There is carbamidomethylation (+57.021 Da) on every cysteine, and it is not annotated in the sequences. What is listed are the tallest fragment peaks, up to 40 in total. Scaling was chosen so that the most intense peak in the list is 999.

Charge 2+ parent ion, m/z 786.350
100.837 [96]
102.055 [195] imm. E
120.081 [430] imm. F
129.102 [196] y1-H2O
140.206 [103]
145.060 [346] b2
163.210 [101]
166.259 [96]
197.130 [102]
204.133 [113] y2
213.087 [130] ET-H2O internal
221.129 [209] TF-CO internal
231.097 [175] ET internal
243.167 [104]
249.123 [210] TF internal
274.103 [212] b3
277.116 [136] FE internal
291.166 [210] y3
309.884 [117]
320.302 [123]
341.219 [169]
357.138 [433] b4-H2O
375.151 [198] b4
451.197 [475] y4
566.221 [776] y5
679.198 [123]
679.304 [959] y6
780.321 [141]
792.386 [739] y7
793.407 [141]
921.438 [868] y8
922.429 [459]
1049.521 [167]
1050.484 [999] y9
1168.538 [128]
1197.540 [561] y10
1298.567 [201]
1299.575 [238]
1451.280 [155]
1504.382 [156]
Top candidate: SGETFEEIIDCSGK
Chance of being right: 0.99
Modified residues: only the fixed ones | Calculated mass: 1570.6821 Da | Species: Homo sapiens | Order not fixed by the main ion series: S1-G2, G13-K14

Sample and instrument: Sampled organism(s): Homo sapiens. Recorded for this sample: method: Q Exactive, LC-MS/MS. Peptide fragmentation: HCD.